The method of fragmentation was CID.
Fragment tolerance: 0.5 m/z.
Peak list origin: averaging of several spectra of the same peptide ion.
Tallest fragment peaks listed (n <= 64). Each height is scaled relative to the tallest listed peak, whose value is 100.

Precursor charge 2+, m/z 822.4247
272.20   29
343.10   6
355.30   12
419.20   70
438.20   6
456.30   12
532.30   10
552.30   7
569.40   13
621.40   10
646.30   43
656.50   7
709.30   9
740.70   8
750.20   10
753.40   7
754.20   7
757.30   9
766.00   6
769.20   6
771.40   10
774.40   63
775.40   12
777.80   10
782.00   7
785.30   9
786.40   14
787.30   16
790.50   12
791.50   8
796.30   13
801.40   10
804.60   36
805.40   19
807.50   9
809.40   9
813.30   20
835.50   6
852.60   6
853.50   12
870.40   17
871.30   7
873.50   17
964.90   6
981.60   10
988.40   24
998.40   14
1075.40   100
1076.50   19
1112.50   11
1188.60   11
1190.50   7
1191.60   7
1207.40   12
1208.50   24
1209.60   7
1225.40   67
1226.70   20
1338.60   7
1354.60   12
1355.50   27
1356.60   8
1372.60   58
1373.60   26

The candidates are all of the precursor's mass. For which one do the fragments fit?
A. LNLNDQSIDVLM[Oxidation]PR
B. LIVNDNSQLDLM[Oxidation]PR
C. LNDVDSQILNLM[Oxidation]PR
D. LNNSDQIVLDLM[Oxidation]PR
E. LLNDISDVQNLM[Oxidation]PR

E, sequence LLNDISDVQNLM[Oxidation]PR.

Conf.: near certain, 99%
Peak assignments: [(272.20, "y2"), (419.20, "y3"), (438.20, "b4-H2O"), (456.30, "b4"), (532.30, "y4"), (552.30, "b5-NH3"), (569.40, "b5"), (646.30, "y5"), (656.50, "b6"), (709.30, "y12²⁺"), (753.40, "b7-H2O"), (766.00, "y13²⁺"), (771.40, "b7"), (774.40, "y6"), (775.40, "y6 M+1"), (813.30, "p-H2O²⁺"), (852.60, "b8-H2O"), (853.50, "b8-NH3"), (870.40, "b8"), (871.30, "b8 M+1"), (873.50, "y7"), (981.60, "b9-NH3"), (988.40, "y8"), (998.40, "b9"), (1075.40, "y9"), (1076.50, "y9 M+1"), (1112.50, "b10"), (1188.60, "y10"), (1208.50, "b11-NH3"), (1209.60, "b11-NH3 M+1"), (1225.40, "b11"), (1354.60, "b12-H2O"), (1355.50, "b12-NH3"), (1356.60, "b12-NH3 M+1"), (1372.60, "b12"), (1373.60, "b12 M+1")]